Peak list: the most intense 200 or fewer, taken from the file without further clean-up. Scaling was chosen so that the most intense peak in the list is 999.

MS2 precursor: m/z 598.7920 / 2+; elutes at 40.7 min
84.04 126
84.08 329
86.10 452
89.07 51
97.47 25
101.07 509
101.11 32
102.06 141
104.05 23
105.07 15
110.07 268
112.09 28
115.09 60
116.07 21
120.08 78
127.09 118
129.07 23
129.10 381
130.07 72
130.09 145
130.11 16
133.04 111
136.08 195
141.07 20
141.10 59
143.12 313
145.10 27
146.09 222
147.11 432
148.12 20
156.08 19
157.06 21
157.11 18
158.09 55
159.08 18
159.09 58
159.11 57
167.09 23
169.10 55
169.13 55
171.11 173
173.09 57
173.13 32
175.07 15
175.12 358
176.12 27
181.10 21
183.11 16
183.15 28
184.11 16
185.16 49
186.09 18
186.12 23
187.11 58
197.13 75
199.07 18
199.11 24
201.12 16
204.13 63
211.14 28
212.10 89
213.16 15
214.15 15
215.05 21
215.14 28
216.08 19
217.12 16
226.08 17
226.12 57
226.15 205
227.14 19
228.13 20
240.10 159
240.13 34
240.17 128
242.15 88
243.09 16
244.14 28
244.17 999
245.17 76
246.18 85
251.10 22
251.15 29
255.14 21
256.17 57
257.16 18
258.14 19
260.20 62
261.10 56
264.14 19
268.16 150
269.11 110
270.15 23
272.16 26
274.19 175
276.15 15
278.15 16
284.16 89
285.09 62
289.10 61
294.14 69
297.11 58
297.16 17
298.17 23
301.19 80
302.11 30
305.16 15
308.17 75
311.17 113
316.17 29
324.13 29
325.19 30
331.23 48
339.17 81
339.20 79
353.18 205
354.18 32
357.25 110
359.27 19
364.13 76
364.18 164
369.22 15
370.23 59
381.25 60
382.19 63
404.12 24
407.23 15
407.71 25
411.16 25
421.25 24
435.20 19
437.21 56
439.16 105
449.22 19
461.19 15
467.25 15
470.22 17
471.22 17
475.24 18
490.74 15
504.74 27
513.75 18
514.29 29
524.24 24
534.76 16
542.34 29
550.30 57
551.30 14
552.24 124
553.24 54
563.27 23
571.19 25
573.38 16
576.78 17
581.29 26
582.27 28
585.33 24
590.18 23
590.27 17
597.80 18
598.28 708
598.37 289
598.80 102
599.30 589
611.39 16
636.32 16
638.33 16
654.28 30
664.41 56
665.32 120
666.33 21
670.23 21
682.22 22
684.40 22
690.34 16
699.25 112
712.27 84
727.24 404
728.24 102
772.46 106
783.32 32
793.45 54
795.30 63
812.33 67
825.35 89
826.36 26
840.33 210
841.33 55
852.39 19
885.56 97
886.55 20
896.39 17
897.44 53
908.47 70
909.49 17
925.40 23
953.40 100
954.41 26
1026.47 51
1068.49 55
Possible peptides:
#1 (cam)-AC(cam)DEGHIIPK: 90%
Calculated monoisotopic mass: 1195.5656 Da; Share of listed intensity explained: 39%; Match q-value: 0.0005; Protein match: Isovaleryl-CoA dehydrogenase, mitochondrial (Ivd, Q9JHI5); Position in protein: 347-356; Organism: Mus musculus; Stretches of unproven order: none
Interpreted peaks: 84.04 is imm. E-H2O; 84.08 is imm. K-NH3; 86.10 is imm. L/I; 101.07 is a1; 101.11 is imm. K; 102.06 is imm. E; 110.07 is imm. H; 129.07 is b1; 129.10 is y1-H2O; 130.09 is y1-NH3; 130.11 is y1-H2O isotope; 133.04 is imm. C(cam); 147.11 is y1; 148.12 is y1 isotope; 226.15 is y2-H2O; 227.14 is y2-NH3; 244.17 is y2; 245.17 is y2 isotope; 261.10 is a2; 289.10 is b2; 308.17 is internal GHI; 324.13 is internal EGH; 357.25 is y3; 364.13 is b6++; 404.12 is b3; 421.25 is internal GHII; 437.21 is internal EGHI; 439.16 is internal DEGH; 534.76 is y9++; 590.18 is b5; 590.27 is precursor-NH3++; 664.41 is y6; 699.25 is a6; 727.24 is b6; 793.45 is y7; 812.33 is a7; 840.33 is b7; 841.33 is b7 isotope; 908.47 is y8; 953.40 is b8; 954.41 is b8 isotope

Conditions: Sample from Mus musculus. Sample details: genotype: wild type. The digesting enzyme was trypsin. The measurements used Q Exactive Plus as the mass spectrometer and HCD for fragmentation.